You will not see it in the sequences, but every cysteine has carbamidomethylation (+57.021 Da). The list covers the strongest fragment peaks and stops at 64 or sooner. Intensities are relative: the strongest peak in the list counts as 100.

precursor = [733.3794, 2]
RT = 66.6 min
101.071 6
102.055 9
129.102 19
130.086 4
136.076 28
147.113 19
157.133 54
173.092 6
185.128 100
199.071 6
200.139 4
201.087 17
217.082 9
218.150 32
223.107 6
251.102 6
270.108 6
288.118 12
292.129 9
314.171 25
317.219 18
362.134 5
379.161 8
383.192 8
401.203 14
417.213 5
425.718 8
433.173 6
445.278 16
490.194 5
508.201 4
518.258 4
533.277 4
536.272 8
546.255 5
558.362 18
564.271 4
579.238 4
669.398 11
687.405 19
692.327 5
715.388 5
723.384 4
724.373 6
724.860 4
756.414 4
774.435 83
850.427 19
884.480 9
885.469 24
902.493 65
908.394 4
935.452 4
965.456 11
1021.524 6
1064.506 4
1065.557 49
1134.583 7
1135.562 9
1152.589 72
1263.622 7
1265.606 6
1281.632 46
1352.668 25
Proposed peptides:
* IAESYQSELQVAK [very high]
Elemental formula: C64H104N16O23 | Calculated mass: 1464.7460 Da | Precursor error: -1.2 ppm | Matched intensity: 90% | Backbone bonds with an ion: 12 of 12 | Order not fixed by the main ion series: none
Annotation: 185.128 b2; 774.435 y7; 1152.589 y10; 902.493 y8; 157.133 a2; 1065.557 y9; 1281.632 y11; 218.150 y2; 136.076 imm. Y; 314.171 b3; 1352.668 y12; 885.469 y8-NH3; 129.102 y1-H2O; 147.113 y1; 687.405 y6; 317.219 y3; 558.362 y5; 201.087 int. AE; 445.278 y4; 401.203 b4; 288.118 int. AES; 669.398 y6-H2O; 884.480 y8-H2O; 102.055 imm. E; 217.082 int. ES; 1135.562 y10-NH3; 292.129 int. YQ; 536.272 a5; 379.161 int. SYQ; 383.192 b4-H2O; 1263.622 y11-H2O; 1134.583 y10-H2O; 724.373 parent-H2O++; 251.102 int. SY; 223.107 int. SY-CO; 101.071 imm. Q; 173.092 int. AE-CO; 270.108 int. AES-H2O; 199.071 int. ES-H2O; 692.327 b6; 546.255 b5-H2O; 724.860 parent-NH3++; 130.086 y1-NH3; 908.394 b8; 564.271 b5; 200.139 y2-H2O; 533.277 y9++; 508.201 int. ESYQ

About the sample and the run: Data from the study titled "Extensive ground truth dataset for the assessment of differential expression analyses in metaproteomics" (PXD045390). Proteins were subjected to digestion with trypsin. For these measurements the instrument was Orbitrap Exploris 480 and fragmentation was done by HCD.